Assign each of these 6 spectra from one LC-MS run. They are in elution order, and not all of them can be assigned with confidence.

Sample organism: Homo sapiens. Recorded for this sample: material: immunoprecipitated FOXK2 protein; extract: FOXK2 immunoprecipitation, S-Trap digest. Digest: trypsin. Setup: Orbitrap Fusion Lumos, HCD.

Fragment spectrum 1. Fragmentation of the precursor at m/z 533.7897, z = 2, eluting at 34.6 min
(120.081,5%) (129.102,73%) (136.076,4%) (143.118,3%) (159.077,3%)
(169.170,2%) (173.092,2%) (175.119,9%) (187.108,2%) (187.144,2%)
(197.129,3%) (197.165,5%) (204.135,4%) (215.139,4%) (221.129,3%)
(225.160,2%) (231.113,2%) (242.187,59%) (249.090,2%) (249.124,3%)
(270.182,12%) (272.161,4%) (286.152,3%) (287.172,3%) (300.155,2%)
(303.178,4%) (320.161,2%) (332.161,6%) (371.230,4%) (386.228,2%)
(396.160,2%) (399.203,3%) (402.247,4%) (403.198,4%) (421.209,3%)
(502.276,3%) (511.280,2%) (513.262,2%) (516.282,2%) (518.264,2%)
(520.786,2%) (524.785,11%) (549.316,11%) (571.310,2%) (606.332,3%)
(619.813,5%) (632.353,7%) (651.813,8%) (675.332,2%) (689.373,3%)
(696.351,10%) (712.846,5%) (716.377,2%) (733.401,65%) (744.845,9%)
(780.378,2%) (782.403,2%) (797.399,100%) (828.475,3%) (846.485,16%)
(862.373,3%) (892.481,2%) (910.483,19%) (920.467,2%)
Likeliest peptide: [Carbamidomethyl]-VITM[Oxidation]FVQR
Posterior probability: 85%
Alternative assignments: another sequence or form (confidence 15%)
Calculated mass: 1065.5641 Da
Precursor mass error: +0.7 ppm
Matched intensity: 79%
Protein: X-ray repair cross-complementing protein 5 (XRCC5, P13010)
Order taken from the database: none
Peak annotations:
(120.081,5%) [imm F] (129.102,73%) [a1+] (136.076,4%) [none] (143.118,3%) [none] (159.077,3%) [none]
(169.170,2%) [none] (173.092,2%) [none] (175.119,9%) [y1+] (187.108,2%) [none] (187.144,2%) [internal IT-CO]
(197.129,3%) [internal IT-H2O] (197.165,5%) [none] (204.135,4%) [none] (215.139,4%) [internal IT] (221.129,3%) [none]
(225.160,2%) [none] (231.113,2%) [none] (242.187,59%) [a2+] (249.090,2%) [internal TM[Oxidation]] (249.124,3%) [none]
(270.182,12%) [b2+] (272.161,4%) [none] (286.152,3%) [y2-NH3+] (287.172,3%) [none] (300.155,2%) [none]
(303.178,4%) [y2+] (320.161,2%) [none] (332.161,6%) [none] (371.230,4%) [b3+] (386.228,2%) [none]
(396.160,2%) [internal TM[Oxidation]F] (399.203,3%) [y6++] (402.247,4%) [y3+] (403.198,4%) [none] (421.209,3%) [none]
(502.276,3%) [none] (511.280,2%) [none] (513.262,2%) [none] (516.282,2%) [none] (518.264,2%) [b4+]
(520.786,2%) [none] (524.785,11%) [prec-H2O++] (549.316,11%) [y4+] (571.310,2%) [none] (606.332,3%) [none]
(619.813,5%) [none] (632.353,7%) [y5-CH4SO+] (651.813,8%) [none] (675.332,2%) [none] (689.373,3%) [none]
(696.351,10%) [y5+] (712.846,5%) [none] (716.377,2%) [none] (733.401,65%) [y6-CH4SO+] (744.845,9%) [none]
(780.378,2%) [y6-NH3+] (782.403,2%) [none] (797.399,100%) [y6+] (828.475,3%) [none] (846.485,16%) [y7-CH4SO+]
(862.373,3%) [none] (892.481,2%) [y7-H2O+] (910.483,19%) [y7+] (920.467,2%) [none]

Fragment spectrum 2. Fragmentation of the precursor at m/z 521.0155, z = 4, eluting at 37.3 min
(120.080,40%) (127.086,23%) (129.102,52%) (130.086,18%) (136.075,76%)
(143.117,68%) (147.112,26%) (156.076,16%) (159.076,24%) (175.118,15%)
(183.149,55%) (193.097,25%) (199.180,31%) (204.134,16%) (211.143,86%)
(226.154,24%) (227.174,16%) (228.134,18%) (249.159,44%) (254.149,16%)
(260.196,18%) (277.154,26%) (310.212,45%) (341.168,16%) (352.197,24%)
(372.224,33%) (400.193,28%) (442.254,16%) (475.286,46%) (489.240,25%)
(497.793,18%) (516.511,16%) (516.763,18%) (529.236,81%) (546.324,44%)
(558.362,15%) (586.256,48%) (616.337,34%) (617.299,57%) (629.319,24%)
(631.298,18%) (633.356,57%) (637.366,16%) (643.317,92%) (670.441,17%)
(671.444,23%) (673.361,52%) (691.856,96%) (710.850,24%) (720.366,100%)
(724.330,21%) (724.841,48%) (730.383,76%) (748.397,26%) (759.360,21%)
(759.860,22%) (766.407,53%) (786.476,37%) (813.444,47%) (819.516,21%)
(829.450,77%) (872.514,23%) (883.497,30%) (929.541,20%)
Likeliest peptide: NREE[Carbamidomethyl]LGFRPEYSASQLK
Posterior probability: 40%
Alternative assignments: NREELGFRPE[Carbamidomethyl]YSASQLK (confidence 15%); [Carbamidomethyl]-NREELGFRPEYSASQLK (confidence 5%); NRE[Carbamidomethyl]ELGFRPEYSASQLK (confidence 5%); another sequence or form (confidence 35%)
The fragments leave the site open.
Peak annotations (first sequence):
(120.080,40%) [imm F] (127.086,23%) [none] (129.102,52%) [y1-H2O+] (130.086,18%) [y1-NH3+] (136.075,76%) [imm Y]
(143.117,68%) [none] (147.112,26%) [y1+] (156.076,16%) [none] (159.076,24%) [none] (175.118,15%) [none]
(183.149,55%) [none] (193.097,25%) [none] (199.180,31%) [none] (204.134,16%) [none] (211.143,86%) [none]
(226.154,24%) [none] (227.174,16%) [none] (228.134,18%) [none] (249.159,44%) [none] (254.149,16%) [none]
(260.196,18%) [y2+] (277.154,26%) [none] (310.212,45%) [none] (341.168,16%) [b5-H2O++] (352.197,24%) [none]
(372.224,33%) [none] (400.193,28%) [b3+] (442.254,16%) [none] (475.286,46%) [y4+] (489.240,25%) [none]
(497.793,18%) [none] (516.511,16%) [prec-H2O++++] (516.763,18%) [prec-NH3++++] (529.236,81%) [none] (546.324,44%) [y5+]
(558.362,15%) [none] (586.256,48%) [b4+] (616.337,34%) [none] (617.299,57%) [none] (629.319,24%) [none]
(631.298,18%) [none] (633.356,57%) [y6+] (637.366,16%) [none] (643.317,92%) [b10++] (670.441,17%) [none]
(671.444,23%) [none] (673.361,52%) [none] (691.856,96%) [y12++] (710.850,24%) [none] (720.366,100%) [none]
(724.330,21%) [none] (724.841,48%) [b11++] (730.383,76%) [none] (748.397,26%) [y13++] (759.360,21%) [b12-H2O++]
(759.860,22%) [b12-H2O++ M+1] (766.407,53%) [none] (786.476,37%) [none] (813.444,47%) [none] (819.516,21%) [none]
(829.450,77%) [none] (872.514,23%) [none] (883.497,30%) [none] (929.541,20%) [none]

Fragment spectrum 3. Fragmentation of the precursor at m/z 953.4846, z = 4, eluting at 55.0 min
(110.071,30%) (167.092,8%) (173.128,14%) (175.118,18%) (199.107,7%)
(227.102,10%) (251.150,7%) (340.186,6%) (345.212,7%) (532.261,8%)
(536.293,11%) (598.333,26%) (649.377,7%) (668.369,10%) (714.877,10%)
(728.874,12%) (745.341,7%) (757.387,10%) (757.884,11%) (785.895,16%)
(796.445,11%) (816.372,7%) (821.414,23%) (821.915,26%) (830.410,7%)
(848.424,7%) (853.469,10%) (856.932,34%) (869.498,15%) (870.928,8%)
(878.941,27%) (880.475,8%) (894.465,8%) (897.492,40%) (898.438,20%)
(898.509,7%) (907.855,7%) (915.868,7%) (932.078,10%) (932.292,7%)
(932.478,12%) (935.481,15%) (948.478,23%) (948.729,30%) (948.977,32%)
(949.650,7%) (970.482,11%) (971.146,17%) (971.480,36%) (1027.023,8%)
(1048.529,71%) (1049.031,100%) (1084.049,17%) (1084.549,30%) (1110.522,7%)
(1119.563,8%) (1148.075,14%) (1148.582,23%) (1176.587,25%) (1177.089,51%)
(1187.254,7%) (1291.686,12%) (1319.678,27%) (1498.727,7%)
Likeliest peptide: RHLEIFTPPGGGGHGGAAPELPPAQPRPDAGGDFYLR as its M+3 isotope
Posterior probability: 99%
Calculated mass: 3806.9030 Da
Matched intensity: 84%
Protein: Forkhead box protein K2 (FOXK2, Q01167)
Order taken from the database: R1-E4, P8-G13, P19-E20, P23-R27, A30-D33, F34-L36
Peak annotations:
(110.071,30%) [imm H] (167.092,8%) [none] (173.128,14%) [none] (175.118,18%) [y1+] (199.107,7%) [internal TP]
(227.102,10%) [internal PE] (251.150,7%) [internal HL] (340.186,6%) [internal PEL] (345.212,7%) [none] (532.261,8%) [none]
(536.293,11%) [b4+] (598.333,26%) [y4+] (649.377,7%) [b5+] (668.369,10%) [none] (714.877,10%) [none]
(728.874,12%) [b14++] (745.341,7%) [none] (757.387,10%) [b15++] (757.884,11%) [b15++ M+1] (785.895,16%) [b16++]
(796.445,11%) [b6+] (816.372,7%) [none] (821.414,23%) [b17++] (821.915,26%) [b17++ M+1] (830.410,7%) [y15++]
(848.424,7%) [b18-NH3++] (853.469,10%) [none] (856.932,34%) [b18++] (869.498,15%) [a7+] (870.928,8%) [none]
(878.941,27%) [y16++] (880.475,8%) [none] (894.465,8%) [none] (897.492,40%) [b7+] (898.438,20%) [y8+]
(898.509,7%) [none] (907.855,7%) [none] (915.868,7%) [none] (932.078,10%) [none] (932.292,7%) [none]
(932.478,12%) [b28+++] (935.481,15%) [y17++] (948.478,23%) [prec-NH3++++] (948.729,30%) [prec-NH3++++ M+1] (948.977,32%) [prec-NH3++++ M+2]
(949.650,7%) [none] (970.482,11%) [none] (971.146,17%) [y30+++] (971.480,36%) [y30+++ M+1] (1027.023,8%) [none]
(1048.529,71%) [y19++] (1049.031,100%) [y19++ M+1] (1084.049,17%) [y20++] (1084.549,30%) [y20++ M+1] (1110.522,7%) [y10+]
(1119.563,8%) [y21++] (1148.075,14%) [y22++] (1148.582,23%) [y22++ M+1] (1176.587,25%) [y23++] (1177.089,51%) [y23++ M+1]
(1187.254,7%) [none] (1291.686,12%) [a13+] (1319.678,27%) [b13+] (1498.727,7%) [none]

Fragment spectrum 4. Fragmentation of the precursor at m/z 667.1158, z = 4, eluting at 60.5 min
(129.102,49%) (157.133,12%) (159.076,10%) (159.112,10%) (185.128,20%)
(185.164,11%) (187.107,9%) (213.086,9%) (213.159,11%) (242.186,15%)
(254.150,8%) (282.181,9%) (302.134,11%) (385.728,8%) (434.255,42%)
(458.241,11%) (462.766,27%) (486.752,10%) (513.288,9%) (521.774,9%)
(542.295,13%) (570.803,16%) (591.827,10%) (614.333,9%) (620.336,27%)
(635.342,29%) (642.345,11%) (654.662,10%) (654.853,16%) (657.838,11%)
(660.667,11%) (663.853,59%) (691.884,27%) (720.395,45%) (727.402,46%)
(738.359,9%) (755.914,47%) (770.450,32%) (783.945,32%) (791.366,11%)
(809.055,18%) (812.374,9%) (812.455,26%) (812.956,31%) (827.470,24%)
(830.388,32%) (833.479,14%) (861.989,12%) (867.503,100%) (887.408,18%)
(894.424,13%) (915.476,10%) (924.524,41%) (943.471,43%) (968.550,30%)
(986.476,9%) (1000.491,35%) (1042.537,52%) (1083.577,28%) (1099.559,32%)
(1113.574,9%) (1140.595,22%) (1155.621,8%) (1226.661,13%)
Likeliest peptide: IKTEDGEGIVIALSVD[Carbamidomethyl]TPPAAVREK
Posterior probability: 55%
Alternative assignments: another sequence or form (confidence 45%)
Peak annotations:
(129.102,49%) [y1-H2O+] (157.133,12%) [internal IA-CO] (159.076,10%) [none] (159.112,10%) [internal SV-CO] (185.128,20%) [internal IA]
(185.164,11%) [internal IV-CO] (187.107,9%) [internal SV] (213.086,9%) [none] (213.159,11%) [internal IV] (242.186,15%) [b2+]
(254.150,8%) [none] (282.181,9%) [none] (302.134,11%) [none] (385.728,8%) [y7++] (434.255,42%) [y8++]
(458.241,11%) [none] (462.766,27%) [none] (486.752,10%) [none] (513.288,9%) [none] (521.774,9%) [b10++]
(542.295,13%) [none] (570.803,16%) [y10++] (591.827,10%) [none] (614.333,9%) [none] (620.336,27%) [y11++]
(635.342,29%) [none] (642.345,11%) [none] (654.662,10%) [none] (654.853,16%) [y12-H2O++] (657.838,11%) [none]
(660.667,11%) [none] (663.853,59%) [y12++] (691.884,27%) [none] (720.395,45%) [y13++] (727.402,46%) [none]
(738.359,9%) [none] (755.914,47%) [y14++] (770.450,32%) [y7+] (783.945,32%) [none] (791.366,11%) [none]
(809.055,18%) [none] (812.374,9%) [b8-H2O+] (812.455,26%) [y15++] (812.956,31%) [y15++ M+1] (827.470,24%) [none]
(830.388,32%) [b8+] (833.479,14%) [none] (861.989,12%) [y16++] (867.503,100%) [y8+] (887.408,18%) [none]
(894.424,13%) [none] (915.476,10%) [a9+] (924.524,41%) [none] (943.471,43%) [b9+] (968.550,30%) [y9+]
(986.476,9%) [none] (1000.491,35%) [none] (1042.537,52%) [b10+] (1083.577,28%) [none] (1099.559,32%) [none]
(1113.574,9%) [none] (1140.595,22%) [y10+] (1155.621,8%) [b11+] (1226.661,13%) [b12+]

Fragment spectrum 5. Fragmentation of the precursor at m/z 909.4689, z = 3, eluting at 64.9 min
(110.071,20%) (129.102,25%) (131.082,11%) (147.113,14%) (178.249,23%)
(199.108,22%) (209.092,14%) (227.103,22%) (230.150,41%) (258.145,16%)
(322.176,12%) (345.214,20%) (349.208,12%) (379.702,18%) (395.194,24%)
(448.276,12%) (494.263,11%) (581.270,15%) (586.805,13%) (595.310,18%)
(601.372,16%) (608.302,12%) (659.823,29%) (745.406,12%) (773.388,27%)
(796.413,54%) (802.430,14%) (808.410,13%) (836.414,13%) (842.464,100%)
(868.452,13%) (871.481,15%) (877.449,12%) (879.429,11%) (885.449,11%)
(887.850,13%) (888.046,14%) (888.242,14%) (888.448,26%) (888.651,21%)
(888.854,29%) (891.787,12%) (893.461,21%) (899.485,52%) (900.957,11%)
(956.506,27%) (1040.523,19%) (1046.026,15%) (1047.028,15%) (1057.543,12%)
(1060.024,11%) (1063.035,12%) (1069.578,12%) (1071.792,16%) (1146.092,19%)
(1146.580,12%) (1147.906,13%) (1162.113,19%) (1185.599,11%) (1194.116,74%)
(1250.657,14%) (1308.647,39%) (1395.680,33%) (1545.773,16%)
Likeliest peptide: EPLPPIQQH[Carbamidomethyl]IWNM[Oxidation]LNPPAEVTTK
Posterior probability: 35%
Alternative assignments: another sequence or form (confidence 65%)
Peak annotations:
(110.071,20%) [imm H] (129.102,25%) [y1-H2O+] (131.082,11%) [none] (147.113,14%) [y1+] (178.249,23%) [none]
(199.108,22%) [a2+] (209.092,14%) [b2-H2O+] (227.103,22%) [b2+] (230.150,41%) [y2-H2O+] (258.145,16%) [none]
(322.176,12%) [b3-H2O+] (345.214,20%) [none] (349.208,12%) [y3+] (379.702,18%) [none] (395.194,24%) [internal PPAE]
(448.276,12%) [y4+] (494.263,11%) [internal PPAEV] (581.270,15%) [none] (586.805,13%) [none] (595.310,18%) [internal PPAEVT]
(601.372,16%) [none] (608.302,12%) [none] (659.823,29%) [none] (745.406,12%) [y7+] (773.388,27%) [none]
(796.413,54%) [y20+++] (802.430,14%) [none] (808.410,13%) [none] (836.414,13%) [none] (842.464,100%) [y8+]
(868.452,13%) [none] (871.481,15%) [none] (877.449,12%) [b14-NH3++] (879.429,11%) [none] (885.449,11%) [none]
(887.850,13%) [none] (888.046,14%) [none] (888.242,14%) [none] (888.448,26%) [none] (888.651,21%) [none]
(888.854,29%) [none] (891.787,12%) [none] (893.461,21%) [none] (899.485,52%) [none] (900.957,11%) [none]
(956.506,27%) [y9+] (1040.523,19%) [y17++] (1046.026,15%) [none] (1047.028,15%) [none] (1057.543,12%) [none]
(1060.024,11%) [none] (1063.035,12%) [none] (1069.578,12%) [none] (1071.792,16%) [none] (1146.092,19%) [none]
(1146.580,12%) [none] (1147.906,13%) [none] (1162.113,19%) [y20-CH4SO++] (1185.599,11%) [y20-NH3++] (1194.116,74%) [y20++]
(1250.657,14%) [y21++] (1308.647,39%) [none] (1395.680,33%) [none] (1545.773,16%) [none]

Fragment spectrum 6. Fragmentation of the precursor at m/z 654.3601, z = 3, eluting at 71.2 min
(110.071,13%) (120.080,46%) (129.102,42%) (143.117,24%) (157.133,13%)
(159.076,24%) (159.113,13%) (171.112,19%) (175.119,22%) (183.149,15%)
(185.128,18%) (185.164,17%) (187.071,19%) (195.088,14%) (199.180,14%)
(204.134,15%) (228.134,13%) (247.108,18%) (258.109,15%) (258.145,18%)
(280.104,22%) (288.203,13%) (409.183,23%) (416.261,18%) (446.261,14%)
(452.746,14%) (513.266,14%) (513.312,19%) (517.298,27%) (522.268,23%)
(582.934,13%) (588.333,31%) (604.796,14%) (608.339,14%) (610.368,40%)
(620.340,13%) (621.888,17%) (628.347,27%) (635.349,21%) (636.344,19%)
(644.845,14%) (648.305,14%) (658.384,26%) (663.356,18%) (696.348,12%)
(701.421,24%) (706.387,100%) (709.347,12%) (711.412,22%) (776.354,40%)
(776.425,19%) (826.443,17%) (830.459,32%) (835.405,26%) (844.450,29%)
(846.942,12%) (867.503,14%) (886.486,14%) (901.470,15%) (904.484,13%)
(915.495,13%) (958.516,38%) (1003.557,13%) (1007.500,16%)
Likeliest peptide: GHVDILAPTVQELAALE[Carbamidomethyl]K
Posterior probability: 50%
Alternative assignments: another sequence or form (confidence 50%)
Peak annotations:
(110.071,13%) [imm H] (120.080,46%) [none] (129.102,42%) [y1-H2O+] (143.117,24%) [none] (157.133,13%) [none]
(159.076,24%) [none] (159.113,13%) [none] (171.112,19%) [none] (175.119,22%) [none] (183.149,15%) [none]
(185.128,18%) [none] (185.164,17%) [none] (187.071,19%) [none] (195.088,14%) [b2+] (199.180,14%) [none]
(204.134,15%) [none] (228.134,13%) [none] (247.108,18%) [none] (258.109,15%) [none] (258.145,18%) [none]
(280.104,22%) [none] (288.203,13%) [none] (409.183,23%) [b4+] (416.261,18%) [none] (446.261,14%) [y3+]
(452.746,14%) [b9++] (513.266,14%) [none] (513.312,19%) [none] (517.298,27%) [y4+] (522.268,23%) [b5+]
(582.934,13%) [none] (588.333,31%) [y5+] (604.796,14%) [none] (608.339,14%) [none] (610.368,40%) [none]
(620.340,13%) [none] (621.888,17%) [none] (628.347,27%) [y11++] (635.349,21%) [b6+] (636.344,19%) [none]
(644.845,14%) [none] (648.305,14%) [none] (658.384,26%) [none] (663.356,18%) [none] (696.348,12%) [none]
(701.421,24%) [y6+] (706.387,100%) [b7+] (709.347,12%) [none] (711.412,22%) [none] (776.354,40%) [none]
(776.425,19%) [none] (826.443,17%) [none] (830.459,32%) [y7+] (835.405,26%) [none] (844.450,29%) [none]
(846.942,12%) [none] (867.503,14%) [none] (886.486,14%) [b9-H2O+] (901.470,15%) [none] (904.484,13%) [b9+]
(915.495,13%) [none] (958.516,38%) [y8+] (1003.557,13%) [b10+] (1007.500,16%) [none]